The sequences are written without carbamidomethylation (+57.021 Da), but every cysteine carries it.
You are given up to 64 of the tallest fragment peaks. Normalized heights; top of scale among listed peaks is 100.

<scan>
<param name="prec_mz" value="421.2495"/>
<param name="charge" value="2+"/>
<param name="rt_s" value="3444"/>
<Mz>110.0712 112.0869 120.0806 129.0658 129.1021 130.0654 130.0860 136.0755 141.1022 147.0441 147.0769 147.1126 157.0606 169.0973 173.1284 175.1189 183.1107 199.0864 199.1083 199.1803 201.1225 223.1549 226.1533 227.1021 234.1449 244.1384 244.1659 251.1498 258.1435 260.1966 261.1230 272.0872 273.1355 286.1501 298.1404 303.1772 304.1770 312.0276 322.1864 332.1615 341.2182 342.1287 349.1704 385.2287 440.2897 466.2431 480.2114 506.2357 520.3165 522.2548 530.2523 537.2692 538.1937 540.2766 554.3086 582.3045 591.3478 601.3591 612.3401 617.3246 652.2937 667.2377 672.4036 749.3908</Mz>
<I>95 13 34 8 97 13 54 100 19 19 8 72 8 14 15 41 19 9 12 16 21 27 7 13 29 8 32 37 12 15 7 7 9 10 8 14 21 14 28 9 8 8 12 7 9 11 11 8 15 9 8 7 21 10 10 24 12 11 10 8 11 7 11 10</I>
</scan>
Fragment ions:
y1 +K	147.1126
y2 +L	260.1966
y4 +PY	520.3165
y5 +A	591.3478
b2 +HL	251.1498
b3 +A	322.1864
b5 +PY	582.3045
y1-18	129.1021
y1-17	130.0860
b3-18	304.1770
a2	223.1549
a5	554.3086
internal APY	332.1615
immonium H	110.0712
immonium Y	136.0755
Suggested sequence: HLAPYLK
Certainty: highly likely
Next best: nothing close
Mods: none
Precursor mass error: -1.6 ppm
Bond coverage: 4 of 6
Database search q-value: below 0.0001
Protein's organism: Mus musculus
Observed mass: 840.484 Da

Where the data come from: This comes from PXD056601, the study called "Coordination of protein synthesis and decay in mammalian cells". organism=Mus musculus. Proteins were cut into peptides with trypsin. Spectra were acquired by HCD fragmentation; the instrument was Orbitrap Exploris 480.